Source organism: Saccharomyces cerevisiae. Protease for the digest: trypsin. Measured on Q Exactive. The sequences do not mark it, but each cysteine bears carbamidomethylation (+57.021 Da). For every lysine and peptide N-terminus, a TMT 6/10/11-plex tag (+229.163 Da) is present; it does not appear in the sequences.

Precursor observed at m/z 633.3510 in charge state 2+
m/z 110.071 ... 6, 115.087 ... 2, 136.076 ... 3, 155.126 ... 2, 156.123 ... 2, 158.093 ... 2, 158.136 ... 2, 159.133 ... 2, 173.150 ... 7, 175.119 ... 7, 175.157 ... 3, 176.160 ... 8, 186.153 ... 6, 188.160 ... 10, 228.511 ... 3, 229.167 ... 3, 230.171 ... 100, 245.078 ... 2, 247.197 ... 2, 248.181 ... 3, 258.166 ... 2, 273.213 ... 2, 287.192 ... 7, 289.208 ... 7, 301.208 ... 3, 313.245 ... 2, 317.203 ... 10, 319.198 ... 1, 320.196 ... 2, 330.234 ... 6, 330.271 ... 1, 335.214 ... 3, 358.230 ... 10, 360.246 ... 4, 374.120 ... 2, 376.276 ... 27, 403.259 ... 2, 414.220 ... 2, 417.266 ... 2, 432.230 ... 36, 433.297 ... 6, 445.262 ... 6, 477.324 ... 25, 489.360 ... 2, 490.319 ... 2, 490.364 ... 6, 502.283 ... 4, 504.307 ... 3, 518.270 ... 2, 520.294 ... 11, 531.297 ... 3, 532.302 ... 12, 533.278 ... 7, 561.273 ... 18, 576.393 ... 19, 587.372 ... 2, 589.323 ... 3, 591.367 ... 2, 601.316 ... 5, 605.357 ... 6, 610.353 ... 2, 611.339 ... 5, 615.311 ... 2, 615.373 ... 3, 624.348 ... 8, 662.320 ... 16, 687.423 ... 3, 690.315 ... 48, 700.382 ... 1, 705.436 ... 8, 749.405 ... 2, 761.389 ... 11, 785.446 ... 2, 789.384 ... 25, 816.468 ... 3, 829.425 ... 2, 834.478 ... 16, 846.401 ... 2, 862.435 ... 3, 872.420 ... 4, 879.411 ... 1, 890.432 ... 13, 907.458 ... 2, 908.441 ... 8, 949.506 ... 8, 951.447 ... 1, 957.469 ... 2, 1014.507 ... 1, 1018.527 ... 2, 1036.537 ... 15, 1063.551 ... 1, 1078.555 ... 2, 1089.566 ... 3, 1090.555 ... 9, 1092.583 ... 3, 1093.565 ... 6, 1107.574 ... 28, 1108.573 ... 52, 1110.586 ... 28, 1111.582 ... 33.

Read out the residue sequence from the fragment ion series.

The 2+ precursor at m/z 633.3510 corresponds to a neutral mass of 1264.687 Da.

From a start of water plus a proton (19.018), the y ions read from the C-terminal end:
y1 376.276: +357.258 = K(+229.16)
y2 477.324: +101.048 = T
y3 576.393: +99.069 = V
y4 705.436: +129.043 = E
y5 834.478: +129.042 = E
y6 949.506: +115.028 = D
The whole peptide (MH+) lies 316.19 above the last y ion, matching S with the terminal +229.16

b ladder (N-terminus first), start = proton (1.007):
b1 317.203: +316.196 = S with the terminal +229.16
b2 432.230: +115.027 = D
b3 561.273: +129.043 = E
b4 690.315: +129.042 = E
b5 789.384: +99.069 = V
b6 890.432: +101.048 = T
Last b -> MH+ - H2O (whole peptide): 357.25 = K(+229.16)

The sequence assigned to this spectrum is SDEEVTK, and its computed mass is 1264.692 Da.

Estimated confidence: firm, 99%
Assigned peaks:
230.171 cleaved tag
289.208 a(1)
317.203 b(1)
374.120 internal-DEE
376.276 y(1)
414.220 b(2)-H2O
432.230 b(2)
477.324 y(2)
533.278 a(3)
561.273 b(3)
576.393 y(3)
624.348 p-H2O 2+
662.320 a(4)
687.423 y(4)-H2O
690.315 b(4)
705.436 y(4)
761.389 a(5)
789.384 b(5)
816.468 y(5)-H2O
834.478 y(5)
862.435 a(6)
872.420 b(6)-H2O
890.432 b(6)
949.506 y(6)